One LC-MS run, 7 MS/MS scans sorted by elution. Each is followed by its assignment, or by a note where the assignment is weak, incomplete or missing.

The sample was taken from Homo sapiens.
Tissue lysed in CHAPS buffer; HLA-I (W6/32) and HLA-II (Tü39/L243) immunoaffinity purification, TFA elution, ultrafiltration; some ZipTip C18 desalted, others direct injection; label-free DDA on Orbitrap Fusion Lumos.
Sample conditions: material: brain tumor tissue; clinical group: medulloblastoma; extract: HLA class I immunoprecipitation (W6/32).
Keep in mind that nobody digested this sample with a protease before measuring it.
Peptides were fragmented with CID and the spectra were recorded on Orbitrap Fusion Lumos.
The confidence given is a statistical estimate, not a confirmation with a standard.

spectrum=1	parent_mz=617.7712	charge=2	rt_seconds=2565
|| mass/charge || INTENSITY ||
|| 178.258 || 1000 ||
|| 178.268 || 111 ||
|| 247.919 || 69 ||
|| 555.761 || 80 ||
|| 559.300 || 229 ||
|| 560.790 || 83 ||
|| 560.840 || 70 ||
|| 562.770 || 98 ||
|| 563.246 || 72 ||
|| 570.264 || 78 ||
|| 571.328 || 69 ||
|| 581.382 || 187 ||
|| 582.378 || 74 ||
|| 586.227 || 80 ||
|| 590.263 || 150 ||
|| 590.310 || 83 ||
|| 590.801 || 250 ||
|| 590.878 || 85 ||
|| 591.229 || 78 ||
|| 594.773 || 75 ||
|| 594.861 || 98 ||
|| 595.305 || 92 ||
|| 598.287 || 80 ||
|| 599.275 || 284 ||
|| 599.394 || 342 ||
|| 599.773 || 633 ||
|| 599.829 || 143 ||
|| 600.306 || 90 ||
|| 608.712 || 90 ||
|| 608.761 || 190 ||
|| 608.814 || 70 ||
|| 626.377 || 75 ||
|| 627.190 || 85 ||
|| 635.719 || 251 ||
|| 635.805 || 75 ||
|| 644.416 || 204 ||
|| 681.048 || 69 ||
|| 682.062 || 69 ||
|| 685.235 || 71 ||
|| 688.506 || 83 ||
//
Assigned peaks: no assignments
Potential peptides: unassigned

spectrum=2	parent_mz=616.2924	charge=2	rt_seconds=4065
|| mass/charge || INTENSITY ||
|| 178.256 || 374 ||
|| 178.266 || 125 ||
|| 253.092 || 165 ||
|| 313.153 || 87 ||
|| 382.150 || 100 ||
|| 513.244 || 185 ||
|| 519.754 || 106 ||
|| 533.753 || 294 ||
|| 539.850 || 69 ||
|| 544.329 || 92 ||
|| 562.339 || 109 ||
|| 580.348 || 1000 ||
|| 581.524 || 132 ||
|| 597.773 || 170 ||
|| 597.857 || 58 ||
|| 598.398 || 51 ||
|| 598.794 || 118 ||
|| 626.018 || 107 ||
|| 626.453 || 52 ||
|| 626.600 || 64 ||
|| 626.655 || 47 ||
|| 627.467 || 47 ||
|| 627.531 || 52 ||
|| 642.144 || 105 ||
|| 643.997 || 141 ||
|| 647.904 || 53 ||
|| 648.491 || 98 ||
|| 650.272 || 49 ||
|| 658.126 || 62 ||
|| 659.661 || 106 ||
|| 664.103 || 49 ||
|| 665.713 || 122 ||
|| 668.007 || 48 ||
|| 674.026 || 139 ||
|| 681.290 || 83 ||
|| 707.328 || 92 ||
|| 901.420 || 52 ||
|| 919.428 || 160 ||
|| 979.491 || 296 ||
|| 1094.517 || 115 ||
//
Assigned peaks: 253.09 -> b2+ | 313.15 -> y2+ | 382.15 -> b3-H2O+ | 513.24 -> b4+ | 533.75 -> b8++ | 901.42 -> b7-H2O+ | 919.43 -> b7+ | 979.49 -> y7+ | 1094.52 -> y8+
Potential peptides:
1) HDFLKYDFF, probability 0.95
PTMs: none
Calculated mass: 1230.5710 Da

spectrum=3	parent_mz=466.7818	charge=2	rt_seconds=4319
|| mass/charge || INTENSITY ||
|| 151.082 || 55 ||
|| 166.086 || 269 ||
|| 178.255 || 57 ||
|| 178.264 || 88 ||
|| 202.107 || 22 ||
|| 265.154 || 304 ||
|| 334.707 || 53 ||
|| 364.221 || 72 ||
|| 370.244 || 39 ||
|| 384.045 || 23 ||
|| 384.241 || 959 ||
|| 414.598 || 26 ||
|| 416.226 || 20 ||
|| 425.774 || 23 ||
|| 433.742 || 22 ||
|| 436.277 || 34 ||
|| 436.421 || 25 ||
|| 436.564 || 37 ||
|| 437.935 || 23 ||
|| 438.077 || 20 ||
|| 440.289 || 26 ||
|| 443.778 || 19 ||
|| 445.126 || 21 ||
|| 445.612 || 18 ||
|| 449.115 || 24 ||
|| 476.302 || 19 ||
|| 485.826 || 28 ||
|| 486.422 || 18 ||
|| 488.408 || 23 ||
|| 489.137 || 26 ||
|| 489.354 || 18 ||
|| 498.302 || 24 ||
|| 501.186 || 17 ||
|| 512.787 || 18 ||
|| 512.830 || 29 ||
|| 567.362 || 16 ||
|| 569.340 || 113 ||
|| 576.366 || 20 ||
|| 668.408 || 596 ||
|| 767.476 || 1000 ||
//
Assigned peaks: no assignments
Potential peptides: unknown

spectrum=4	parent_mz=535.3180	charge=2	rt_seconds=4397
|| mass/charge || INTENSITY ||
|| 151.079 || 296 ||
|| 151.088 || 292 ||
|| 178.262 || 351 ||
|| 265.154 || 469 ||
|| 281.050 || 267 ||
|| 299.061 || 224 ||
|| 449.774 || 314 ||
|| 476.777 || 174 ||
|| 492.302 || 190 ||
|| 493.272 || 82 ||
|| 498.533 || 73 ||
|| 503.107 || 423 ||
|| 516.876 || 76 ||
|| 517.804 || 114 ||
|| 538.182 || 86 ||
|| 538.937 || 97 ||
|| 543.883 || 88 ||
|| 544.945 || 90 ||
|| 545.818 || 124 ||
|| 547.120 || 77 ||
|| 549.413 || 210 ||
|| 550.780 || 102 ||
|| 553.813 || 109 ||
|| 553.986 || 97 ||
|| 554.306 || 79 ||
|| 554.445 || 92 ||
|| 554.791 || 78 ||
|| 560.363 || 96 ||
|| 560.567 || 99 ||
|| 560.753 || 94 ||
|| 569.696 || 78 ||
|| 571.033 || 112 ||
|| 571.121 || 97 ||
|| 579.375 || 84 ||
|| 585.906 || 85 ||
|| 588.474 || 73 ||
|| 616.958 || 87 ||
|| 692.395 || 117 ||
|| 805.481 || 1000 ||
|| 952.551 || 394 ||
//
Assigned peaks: 265.15 -> y2+ | 476.78 -> b8++ | 692.40 -> b6+ | 805.48 -> b7+ | 952.55 -> b8+
Potential peptides:
1) KLSSYLIFV, probability 0.65

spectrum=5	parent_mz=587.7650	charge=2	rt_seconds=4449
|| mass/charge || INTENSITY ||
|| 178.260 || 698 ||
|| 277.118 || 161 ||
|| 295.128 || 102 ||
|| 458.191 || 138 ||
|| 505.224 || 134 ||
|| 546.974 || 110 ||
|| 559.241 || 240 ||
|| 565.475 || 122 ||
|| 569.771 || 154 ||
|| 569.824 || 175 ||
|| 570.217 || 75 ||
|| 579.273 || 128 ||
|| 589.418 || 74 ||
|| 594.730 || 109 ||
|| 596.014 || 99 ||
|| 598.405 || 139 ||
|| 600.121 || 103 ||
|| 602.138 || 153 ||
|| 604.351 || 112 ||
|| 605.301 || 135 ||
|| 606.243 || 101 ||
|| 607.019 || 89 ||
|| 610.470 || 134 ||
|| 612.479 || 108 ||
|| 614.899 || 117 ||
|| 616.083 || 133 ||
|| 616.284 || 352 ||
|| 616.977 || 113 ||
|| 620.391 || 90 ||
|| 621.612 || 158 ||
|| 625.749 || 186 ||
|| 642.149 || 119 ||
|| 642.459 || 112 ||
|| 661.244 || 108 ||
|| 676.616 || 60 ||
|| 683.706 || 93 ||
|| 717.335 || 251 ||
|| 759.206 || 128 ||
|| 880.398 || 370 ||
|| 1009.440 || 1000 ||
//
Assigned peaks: 277.12 -> y2-H2O+ | 295.13 -> y2+ | 458.19 -> y3+ | 505.22 -> b7++ | 559.24 -> y4+ | 616.28 -> b4+ | 717.34 -> b5+ | 880.40 -> b6+ | 1009.44 -> b7+
Potential peptides:
1) KDWWTYEF, probability 0.85
PTMs: none
Calculated mass: 1173.5131 Da

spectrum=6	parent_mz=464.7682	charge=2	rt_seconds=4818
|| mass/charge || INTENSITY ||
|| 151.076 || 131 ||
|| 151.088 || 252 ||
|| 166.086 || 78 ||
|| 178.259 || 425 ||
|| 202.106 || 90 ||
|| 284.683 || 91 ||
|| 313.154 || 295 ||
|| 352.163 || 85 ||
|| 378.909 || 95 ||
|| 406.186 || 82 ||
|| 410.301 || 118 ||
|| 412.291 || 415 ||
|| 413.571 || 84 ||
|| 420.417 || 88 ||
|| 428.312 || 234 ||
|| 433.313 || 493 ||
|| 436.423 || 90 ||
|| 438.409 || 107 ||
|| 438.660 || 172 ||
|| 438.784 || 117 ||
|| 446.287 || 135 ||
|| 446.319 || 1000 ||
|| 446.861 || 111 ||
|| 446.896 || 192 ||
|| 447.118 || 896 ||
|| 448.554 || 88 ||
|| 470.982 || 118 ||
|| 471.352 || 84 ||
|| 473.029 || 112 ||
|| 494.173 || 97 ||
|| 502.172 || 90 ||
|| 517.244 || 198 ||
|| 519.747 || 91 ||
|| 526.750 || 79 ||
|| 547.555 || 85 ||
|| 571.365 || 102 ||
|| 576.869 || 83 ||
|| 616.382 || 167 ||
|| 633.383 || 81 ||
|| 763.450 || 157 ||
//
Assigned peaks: 166.09 -> y1+ | 313.15 -> y2+ | 412.29 -> b4+ | 517.24 -> y4+ | 616.38 -> b6+ | 763.45 -> b7+
Potential peptides:
1) GKILGFFF, probability 0.50

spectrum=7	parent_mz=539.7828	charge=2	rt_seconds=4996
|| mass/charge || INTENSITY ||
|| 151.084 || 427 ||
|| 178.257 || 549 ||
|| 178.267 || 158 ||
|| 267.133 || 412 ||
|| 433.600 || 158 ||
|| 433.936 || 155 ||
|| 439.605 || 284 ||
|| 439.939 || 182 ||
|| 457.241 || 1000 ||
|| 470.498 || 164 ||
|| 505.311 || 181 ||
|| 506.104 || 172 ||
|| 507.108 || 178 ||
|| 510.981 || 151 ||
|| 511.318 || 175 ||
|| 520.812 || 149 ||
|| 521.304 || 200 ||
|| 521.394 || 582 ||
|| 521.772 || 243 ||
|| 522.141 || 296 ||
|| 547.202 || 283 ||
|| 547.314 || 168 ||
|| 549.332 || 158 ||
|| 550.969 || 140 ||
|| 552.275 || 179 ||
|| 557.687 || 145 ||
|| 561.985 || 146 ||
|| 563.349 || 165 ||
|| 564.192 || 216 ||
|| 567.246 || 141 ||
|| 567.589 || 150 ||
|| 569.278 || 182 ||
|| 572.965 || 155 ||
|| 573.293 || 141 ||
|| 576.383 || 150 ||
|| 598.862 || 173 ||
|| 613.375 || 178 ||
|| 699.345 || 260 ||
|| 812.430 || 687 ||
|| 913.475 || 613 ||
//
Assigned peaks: 267.13 -> y2+ | 457.24 -> b8++ | 552.28 -> b5+ | 699.35 -> b6+ | 812.43 -> b7+ | 913.48 -> b8+
Potential peptides:
1) HDVLSFLTF, probability 0.75